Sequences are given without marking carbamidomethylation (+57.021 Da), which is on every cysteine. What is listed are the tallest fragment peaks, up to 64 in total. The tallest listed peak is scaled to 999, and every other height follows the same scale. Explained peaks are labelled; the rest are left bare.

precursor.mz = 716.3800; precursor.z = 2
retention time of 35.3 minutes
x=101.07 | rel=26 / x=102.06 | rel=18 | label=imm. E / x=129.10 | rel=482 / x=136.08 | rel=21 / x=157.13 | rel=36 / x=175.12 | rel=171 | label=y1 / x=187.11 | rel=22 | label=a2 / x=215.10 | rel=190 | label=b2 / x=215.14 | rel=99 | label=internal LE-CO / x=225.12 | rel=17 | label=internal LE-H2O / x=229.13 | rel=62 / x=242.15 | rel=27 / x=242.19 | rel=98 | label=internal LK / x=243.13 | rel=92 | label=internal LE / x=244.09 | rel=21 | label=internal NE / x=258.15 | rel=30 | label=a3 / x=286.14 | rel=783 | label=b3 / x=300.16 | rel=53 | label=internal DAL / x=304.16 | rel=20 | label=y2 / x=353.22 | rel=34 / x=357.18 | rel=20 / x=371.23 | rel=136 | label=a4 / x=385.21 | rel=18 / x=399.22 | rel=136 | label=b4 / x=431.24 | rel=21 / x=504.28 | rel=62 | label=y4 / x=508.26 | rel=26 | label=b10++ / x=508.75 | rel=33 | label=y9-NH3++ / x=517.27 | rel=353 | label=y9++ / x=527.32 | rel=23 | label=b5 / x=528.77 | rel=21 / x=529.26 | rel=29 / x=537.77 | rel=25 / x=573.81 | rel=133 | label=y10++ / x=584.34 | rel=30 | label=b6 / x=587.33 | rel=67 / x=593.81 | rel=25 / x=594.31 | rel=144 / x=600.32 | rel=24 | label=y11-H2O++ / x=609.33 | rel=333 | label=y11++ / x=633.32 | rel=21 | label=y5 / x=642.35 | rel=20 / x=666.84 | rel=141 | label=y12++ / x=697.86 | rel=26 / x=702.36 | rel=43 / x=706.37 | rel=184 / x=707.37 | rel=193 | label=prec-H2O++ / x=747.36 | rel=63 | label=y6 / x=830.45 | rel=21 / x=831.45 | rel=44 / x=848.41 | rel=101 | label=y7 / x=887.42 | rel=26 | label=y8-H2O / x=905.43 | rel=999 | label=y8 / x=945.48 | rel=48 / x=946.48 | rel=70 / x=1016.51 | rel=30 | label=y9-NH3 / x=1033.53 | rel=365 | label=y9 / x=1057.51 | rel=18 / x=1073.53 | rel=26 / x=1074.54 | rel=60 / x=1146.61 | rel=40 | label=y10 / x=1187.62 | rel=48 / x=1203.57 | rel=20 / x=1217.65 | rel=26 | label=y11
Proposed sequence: VDALKGTNESLER, 90%
Modified residues: none; Formula: C59H102N18O23; Calculated monoisotopic mass: 1430.7365 Da; Precursor mass error: +6.2 ppm; Intensity explained: 74%; Protein's organism: Homo sapiens; Precursor neutral mass: 1430.745 Da

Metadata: Sample organism: Homo sapiens. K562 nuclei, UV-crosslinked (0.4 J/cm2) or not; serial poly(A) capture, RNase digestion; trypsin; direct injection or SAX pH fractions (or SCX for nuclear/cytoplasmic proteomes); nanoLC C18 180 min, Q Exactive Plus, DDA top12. Sample details: strain: K562; material: nuclear fraction; extract: total protein; method: nanoLC-MS/MS Q Exactive Plus, data-dependent. Method used for fragmentation: HCD.